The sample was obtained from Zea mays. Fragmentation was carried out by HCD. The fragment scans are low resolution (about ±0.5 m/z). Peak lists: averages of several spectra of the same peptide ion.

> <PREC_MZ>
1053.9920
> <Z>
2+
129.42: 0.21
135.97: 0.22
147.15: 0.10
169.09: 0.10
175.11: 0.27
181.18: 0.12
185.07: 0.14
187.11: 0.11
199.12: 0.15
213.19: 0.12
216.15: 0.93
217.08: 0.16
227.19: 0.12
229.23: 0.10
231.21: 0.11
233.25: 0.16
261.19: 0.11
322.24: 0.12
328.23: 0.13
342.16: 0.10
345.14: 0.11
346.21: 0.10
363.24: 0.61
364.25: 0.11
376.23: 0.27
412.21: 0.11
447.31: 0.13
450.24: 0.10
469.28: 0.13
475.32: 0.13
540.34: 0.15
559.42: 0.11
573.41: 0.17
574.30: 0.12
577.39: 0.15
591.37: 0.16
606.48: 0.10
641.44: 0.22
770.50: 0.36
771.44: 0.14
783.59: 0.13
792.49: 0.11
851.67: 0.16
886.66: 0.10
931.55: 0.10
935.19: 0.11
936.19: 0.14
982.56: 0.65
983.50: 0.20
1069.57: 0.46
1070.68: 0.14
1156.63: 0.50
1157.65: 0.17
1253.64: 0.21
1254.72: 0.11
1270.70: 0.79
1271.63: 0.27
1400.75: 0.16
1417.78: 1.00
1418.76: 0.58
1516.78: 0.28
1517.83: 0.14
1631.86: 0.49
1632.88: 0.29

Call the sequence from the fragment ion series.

The precursor m/z of 1053.9920 at charge 2+ translates to a neutral mass of 2105.969 Da.

y-ion series, C-terminus onward, starting at 19.018 (water plus a proton):
y1 175.11: +156.09 = R
y2 322.24: +147.13 = F
y3 469.28: +147.04 = F
y4 540.34: +71.06 = A
y5 641.44: +101.10 = T
y6 770.50: +129.06 = E
y8 982.56: +212.06 = a mass that would fit D + P, or L/I + V
y9 1069.57: +87.01 = S
y10 1156.63: +87.06 = S
y11 1270.70: +114.07 = N
y12 1417.78: +147.08 = F
y13 1516.78: +99.00 = V
y14 1631.86: +115.08 = D
Last y ion to whole peptide (MH+): 475.12 = a gap (residues unknown)

b-ion series, N-terminus onward, starting at 1.007 (a proton):
b2 216.15: +215.14 = a mass that would fit K/Q + S, or N + T
b3 363.24: +147.09 = F
b5 591.37: +228.13 = a mass that would fit D + L/I, or E + V, or M + P, or N + N

From b 363.24, y 1631.86 and the neutral mass: 112.88 = L/I

What the steps support is (215.14 Da)FLDVFNSS(212.06 Da)ETAFFR; they leave the rest open. I and L are not distinguished.

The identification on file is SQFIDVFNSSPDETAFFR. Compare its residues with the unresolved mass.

215.14 = SQ (calculated 215.091)
212.06 = PD (calculated 212.080)
Calculated mass 2105.969 Da; observed 2105.969 Da.

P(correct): 99%
Matched peaks: 1417.78 y12; 216.15 b2; 1270.70 y11; 982.56 y8; 363.24 b3; 1418.76 y12 isotope; 1156.63 y10; 1631.86 y14; 1069.57 y9; 770.50 y6; 1632.88 y14 isotope; 1516.78 y13; 175.11 y1; 1271.63 y11 isotope; 641.44 y5; 1253.64 y11-NH3; 983.50 y8 isotope; 1157.65 y10 isotope; 573.41 b5-H2O; 1400.75 y12-NH3; 591.37 b5; 199.12 b2-NH3; 540.34 y4; 1070.68 y9 isotope; 1517.83 y13 isotope; 771.44 y6 isotope; 469.28 y3; 322.24 y2; 364.25 b3 isotope; 1254.72 y11-NH3 isotope